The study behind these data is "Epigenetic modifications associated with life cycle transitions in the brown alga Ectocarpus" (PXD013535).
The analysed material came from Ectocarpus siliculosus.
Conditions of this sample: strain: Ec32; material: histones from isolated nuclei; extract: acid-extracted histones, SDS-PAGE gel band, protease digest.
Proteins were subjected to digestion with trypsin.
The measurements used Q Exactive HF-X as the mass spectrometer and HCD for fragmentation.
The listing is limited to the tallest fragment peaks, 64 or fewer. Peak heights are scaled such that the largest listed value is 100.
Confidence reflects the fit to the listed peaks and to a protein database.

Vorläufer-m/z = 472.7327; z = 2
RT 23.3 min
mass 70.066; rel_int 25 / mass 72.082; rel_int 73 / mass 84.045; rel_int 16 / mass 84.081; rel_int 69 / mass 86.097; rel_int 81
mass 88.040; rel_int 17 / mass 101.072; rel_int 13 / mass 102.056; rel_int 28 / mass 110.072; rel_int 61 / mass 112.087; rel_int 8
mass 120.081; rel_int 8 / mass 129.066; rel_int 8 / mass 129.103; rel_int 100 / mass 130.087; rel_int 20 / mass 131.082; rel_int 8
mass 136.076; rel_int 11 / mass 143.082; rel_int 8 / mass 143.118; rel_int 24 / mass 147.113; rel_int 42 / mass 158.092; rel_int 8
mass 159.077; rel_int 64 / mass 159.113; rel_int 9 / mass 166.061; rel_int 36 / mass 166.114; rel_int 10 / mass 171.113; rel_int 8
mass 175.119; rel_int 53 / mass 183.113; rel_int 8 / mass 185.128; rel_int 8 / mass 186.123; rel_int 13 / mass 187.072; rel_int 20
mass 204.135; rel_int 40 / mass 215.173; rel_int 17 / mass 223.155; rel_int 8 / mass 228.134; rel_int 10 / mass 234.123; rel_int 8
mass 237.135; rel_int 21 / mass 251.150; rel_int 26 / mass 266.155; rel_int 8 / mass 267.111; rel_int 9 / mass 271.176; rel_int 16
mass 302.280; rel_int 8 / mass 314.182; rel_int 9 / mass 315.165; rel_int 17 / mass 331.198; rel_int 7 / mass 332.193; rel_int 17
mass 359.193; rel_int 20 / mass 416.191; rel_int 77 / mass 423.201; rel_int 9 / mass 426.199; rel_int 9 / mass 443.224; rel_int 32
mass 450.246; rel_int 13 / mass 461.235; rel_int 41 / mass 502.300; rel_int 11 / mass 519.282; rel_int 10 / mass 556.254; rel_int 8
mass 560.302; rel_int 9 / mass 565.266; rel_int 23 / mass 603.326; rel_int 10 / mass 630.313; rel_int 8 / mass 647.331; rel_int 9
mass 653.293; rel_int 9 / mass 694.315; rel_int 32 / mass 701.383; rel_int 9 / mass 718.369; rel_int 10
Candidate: IHEDFQR - leaning, 80%; else none of these - doubtful, 20%
Measured neutral mass: 943.451 Da
Peak labels: 175.119 [y1], 450.246 [y3], 694.315 [y5], 416.191 [y6++], 251.150 [b2], 158.092 [y1-NH3], 223.155 [a2], 84.045 [E-H2O immonium], 86.097 [L/I immonium], 88.040 [D immonium], 101.072 [Q immonium], 102.056 [E immonium], 110.072 [H immonium], 112.087 [R-NH3 immonium], 120.081 [F immonium]